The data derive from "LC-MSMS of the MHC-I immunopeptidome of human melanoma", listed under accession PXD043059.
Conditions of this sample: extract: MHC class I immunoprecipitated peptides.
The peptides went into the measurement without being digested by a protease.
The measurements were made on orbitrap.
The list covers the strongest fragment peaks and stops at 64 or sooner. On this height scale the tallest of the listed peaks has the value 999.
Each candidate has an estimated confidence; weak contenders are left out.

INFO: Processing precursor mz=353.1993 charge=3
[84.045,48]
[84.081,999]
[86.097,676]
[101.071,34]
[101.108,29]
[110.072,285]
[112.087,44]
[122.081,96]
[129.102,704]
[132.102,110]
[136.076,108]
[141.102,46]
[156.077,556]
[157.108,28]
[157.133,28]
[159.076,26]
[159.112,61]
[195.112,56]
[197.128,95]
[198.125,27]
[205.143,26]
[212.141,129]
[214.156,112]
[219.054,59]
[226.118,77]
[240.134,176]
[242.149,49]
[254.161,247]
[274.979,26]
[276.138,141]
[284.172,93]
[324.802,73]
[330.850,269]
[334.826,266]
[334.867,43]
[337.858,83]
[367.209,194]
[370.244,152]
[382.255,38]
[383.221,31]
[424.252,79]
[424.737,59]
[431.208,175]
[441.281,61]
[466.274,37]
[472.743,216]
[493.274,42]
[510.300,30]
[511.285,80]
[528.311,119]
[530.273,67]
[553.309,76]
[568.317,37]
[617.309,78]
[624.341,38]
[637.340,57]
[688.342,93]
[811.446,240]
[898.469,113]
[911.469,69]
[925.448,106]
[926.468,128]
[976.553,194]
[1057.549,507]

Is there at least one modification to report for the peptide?
Yes; oxidation on M7.

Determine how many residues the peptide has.
9 amino acid residues.

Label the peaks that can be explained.
156.077 [y1]; 284.172 [y2]; 431.208 [y3]; 530.273 [y4]; 617.309 [y5]; 688.342 [y6]; 370.244 [b3]; 441.281 [b4]; 528.311 [b5]; 367.209 [y3-CH4SO]; 466.274 [y4-CH4SO]; 553.309 [y5-CH4SO]; 624.341 [y6-CH4SO]; 911.469 [y8-H2O]; 240.134 [b2-NH3]; 424.252 [b4-NH3]; 212.141 [b4-H2O^2]; 510.300 [b5-H2O]; 511.285 [b5-NH3]; 101.108 [a1]; 84.045 [immonium Q-NH3]; 84.081 [immonium K-NH3]; 86.097 [immonium L/I]; 101.071 [immonium Q]; 110.072 [immonium H]

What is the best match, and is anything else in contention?
KQIASVM[Oxidation]KH (99%)

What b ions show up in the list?
b3, b4 and b5.